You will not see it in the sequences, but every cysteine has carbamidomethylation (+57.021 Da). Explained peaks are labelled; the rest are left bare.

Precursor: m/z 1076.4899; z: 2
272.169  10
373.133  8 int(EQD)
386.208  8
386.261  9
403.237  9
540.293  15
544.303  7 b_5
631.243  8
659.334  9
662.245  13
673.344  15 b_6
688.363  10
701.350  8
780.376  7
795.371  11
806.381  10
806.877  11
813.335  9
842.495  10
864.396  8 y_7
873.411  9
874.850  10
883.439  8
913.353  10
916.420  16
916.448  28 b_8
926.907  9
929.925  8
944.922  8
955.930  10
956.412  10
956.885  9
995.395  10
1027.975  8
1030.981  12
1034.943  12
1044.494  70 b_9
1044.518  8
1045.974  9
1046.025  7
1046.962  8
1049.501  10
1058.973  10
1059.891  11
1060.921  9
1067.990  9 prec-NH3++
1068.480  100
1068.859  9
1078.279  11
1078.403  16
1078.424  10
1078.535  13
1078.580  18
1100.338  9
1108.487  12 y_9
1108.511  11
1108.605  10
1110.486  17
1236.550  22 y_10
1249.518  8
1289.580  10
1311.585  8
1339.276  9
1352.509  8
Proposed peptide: LKNTSEQDQPM[Oxidation]GGWEM[Oxidation]IR (prob. 90%)
Mods: oxidation on M11 and oxidation on M16 | Share of listed intensity explained: 22% | Backbone bonds with an ion: 5 of 17 | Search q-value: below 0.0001 | Source protein: Lamin-B1 (Lmnb1, P14733) | Location: 457-474 | Organism: Mus musculus | Residues whose order the peaks leave open: L1-S5, Q7-D8, P10-M11, G12-R18

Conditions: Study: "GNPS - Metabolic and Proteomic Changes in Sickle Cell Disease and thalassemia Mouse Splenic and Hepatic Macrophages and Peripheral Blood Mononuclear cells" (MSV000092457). The specimen is from Mus musculus. Sample conditions: material: spleen macrophages; health: beta-thalassemia; genotype: Hbbth3/+ (heterozygous beta1/beta2 globin deletion). Digestion enzyme: trypsin. Instrument for these spectra: timsTOF Pro 2.